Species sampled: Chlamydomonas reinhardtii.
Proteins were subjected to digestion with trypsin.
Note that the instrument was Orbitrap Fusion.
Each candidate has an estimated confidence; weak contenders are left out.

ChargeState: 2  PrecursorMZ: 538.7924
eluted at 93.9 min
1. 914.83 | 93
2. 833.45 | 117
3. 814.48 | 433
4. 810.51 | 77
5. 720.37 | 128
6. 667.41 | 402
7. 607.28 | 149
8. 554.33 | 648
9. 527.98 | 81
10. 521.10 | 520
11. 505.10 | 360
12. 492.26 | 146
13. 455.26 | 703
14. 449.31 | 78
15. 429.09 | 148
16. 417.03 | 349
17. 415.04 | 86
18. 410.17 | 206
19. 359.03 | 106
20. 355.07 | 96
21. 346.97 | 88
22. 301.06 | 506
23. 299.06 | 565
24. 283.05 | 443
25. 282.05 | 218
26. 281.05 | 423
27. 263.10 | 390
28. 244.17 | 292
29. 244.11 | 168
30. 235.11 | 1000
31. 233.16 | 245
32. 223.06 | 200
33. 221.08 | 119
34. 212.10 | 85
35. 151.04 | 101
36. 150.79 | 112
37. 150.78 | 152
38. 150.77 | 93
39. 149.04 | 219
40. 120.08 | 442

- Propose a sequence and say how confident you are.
  DFFIVPNPK (very strong)

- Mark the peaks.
  244.17 = y2; 455.26 = y4; 554.33 = y5; 667.41 = y6; 814.48 = y7; 263.10 = b2; 410.17 = b3; 235.11 = a2; 212.10 = int. PN; 120.08 = immonium F

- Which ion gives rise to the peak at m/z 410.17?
  m/z 410.17 corresponds to b3, i.e. the first 3 residues (DFF), charge 1+.

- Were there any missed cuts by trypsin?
  Missed sites: 0.

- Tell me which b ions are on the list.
  b2 and b3.